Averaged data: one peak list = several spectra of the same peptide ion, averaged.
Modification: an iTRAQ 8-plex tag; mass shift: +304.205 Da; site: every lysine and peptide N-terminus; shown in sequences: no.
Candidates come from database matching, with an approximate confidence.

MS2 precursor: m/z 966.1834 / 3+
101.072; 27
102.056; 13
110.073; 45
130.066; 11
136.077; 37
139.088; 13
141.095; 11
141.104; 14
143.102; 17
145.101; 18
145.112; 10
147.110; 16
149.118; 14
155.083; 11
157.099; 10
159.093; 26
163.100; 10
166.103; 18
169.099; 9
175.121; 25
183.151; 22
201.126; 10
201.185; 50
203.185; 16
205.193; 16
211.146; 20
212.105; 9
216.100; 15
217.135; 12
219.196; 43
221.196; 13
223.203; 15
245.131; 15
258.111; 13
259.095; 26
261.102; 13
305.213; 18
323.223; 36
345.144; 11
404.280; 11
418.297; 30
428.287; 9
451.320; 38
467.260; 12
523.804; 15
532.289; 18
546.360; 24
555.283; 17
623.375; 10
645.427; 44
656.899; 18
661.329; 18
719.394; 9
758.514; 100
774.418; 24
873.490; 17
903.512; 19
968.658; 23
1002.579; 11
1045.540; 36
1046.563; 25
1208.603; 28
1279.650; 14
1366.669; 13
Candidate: LQVLPLSQEAFSAYGDVIETQQR
Chance of being right: 99%
Modifications: only the fixed ones; Share of listed intensity explained: 41%; From protein: Ureidoglycolate lyase (allA, P77731); Species: Escherichia coli
Assigned peaks: 101.07: imm. Q, 102.06: imm. E, 136.08: imm. Y, 175.12: y1, 305.21: intact tag, 345.14: SQE internal, 418.30: b1, 532.29: y4, 546.36: b2, 555.28: PLSQE internal, 645.43: b3, 661.33: y5, 758.51: b4, 774.42: y6, 873.49: y7, 968.66: b6, 1045.54: y9, 1208.60: y10, 1279.65: y11, 1366.67: y12

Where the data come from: The sample was taken from Escherichia coli. Acquired with HCD fragmentation.